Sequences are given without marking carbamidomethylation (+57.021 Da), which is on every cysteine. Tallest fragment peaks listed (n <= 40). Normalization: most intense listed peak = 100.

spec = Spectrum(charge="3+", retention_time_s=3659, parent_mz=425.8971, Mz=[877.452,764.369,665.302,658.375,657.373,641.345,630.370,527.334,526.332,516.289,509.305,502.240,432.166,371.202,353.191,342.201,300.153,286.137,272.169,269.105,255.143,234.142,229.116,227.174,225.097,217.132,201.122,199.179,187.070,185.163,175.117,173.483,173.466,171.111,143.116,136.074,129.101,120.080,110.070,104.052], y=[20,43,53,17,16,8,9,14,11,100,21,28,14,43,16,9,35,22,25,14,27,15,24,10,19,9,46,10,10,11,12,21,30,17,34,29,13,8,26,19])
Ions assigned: 234.142 y2 +SK | 371.202 y3 +H | 502.240 y4 +M | 665.302 y5 +Y | 764.369 y6 +V | 877.452 y7 +L | 171.111 b2 +VA | 286.137 b3 +D | 129.101 y1-H2O | 353.191 y3-H2O | 143.116 a2 | 187.070 AD internal | 199.179 LL-CO internal | 201.122 DL-CO internal | 225.097 HS internal | 227.174 LL internal | 229.116 DL internal | 269.105 MH internal | 300.153 ADL internal | 342.201 DLL internal | 432.166 YMH internal | 104.052 immonium M | 110.070 immonium H | 136.074 immonium Y
Best candidate: VADLLVYMHSK
Confidence: high
Modified residues: none | Molecular formula: C58H94N14O16S | Source protein: Glyceraldehyde-3-phosphate dehydrogenase (H4Q32_017240, A0ABQ8LX11) | Residues whose order the peaks leave open: V1-A2, S10-K11

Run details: Sample species: Labeo rohita. Proteomic comparison of intestine tissue of Labeo rohita (rohu) infected with Aeromonas hydrophila versus PBS-injected controls, sampled 48 hours after challenge. Label-free discovery proteomics on four pooled samples per group, with targeted SRM validation. SDS lysis, FASP trypsin digestion, C18 tip cleanup; 1 ug peptides on Easy-nLC 1200 with Orbitrap Fusion, 120 min gradient, DDA, label-free quantification. Recorded for this sample: material: intestine tissue; treatment: vehicle (PBS injection); time: 48 hours post infection. Protease for the digest: trypsin. Instrument: Orbitrap Fusion (fragmentation by HCD).